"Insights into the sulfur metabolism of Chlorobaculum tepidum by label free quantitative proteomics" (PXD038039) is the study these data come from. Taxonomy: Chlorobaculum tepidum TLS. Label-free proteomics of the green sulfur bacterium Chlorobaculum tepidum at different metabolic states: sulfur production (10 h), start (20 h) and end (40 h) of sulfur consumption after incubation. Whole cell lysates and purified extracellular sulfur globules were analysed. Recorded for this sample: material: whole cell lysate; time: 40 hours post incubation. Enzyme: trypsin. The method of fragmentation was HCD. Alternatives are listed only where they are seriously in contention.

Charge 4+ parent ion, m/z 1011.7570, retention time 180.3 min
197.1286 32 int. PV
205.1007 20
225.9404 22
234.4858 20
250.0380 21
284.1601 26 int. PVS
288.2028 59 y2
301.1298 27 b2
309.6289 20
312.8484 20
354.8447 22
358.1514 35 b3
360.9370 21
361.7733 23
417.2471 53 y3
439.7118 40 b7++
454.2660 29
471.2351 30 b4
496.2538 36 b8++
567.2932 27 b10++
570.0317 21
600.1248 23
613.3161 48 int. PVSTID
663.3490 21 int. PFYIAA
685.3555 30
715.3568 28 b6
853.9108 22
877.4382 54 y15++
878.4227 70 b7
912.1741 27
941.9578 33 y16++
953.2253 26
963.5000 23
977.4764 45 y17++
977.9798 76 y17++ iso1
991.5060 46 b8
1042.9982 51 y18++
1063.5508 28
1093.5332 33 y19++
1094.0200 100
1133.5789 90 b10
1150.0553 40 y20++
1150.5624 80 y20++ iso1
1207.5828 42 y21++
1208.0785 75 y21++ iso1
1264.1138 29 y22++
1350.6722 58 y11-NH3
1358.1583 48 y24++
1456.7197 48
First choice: YHGLPFYIAAPVSTIDITMAEGSEIPIEERNPDELR, almost certain
Modified residues: none
Formula: C181H279N45O58S
Error: +0.1 ppm
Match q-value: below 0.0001
Organism: Chlorobaculum tepidum
Precursor neutral mass: 4042.999 Da
Order not fixed by the main ion series: Y1-H2, P5-F6, P11-V12, S13-T14, G22-D33, L35-R36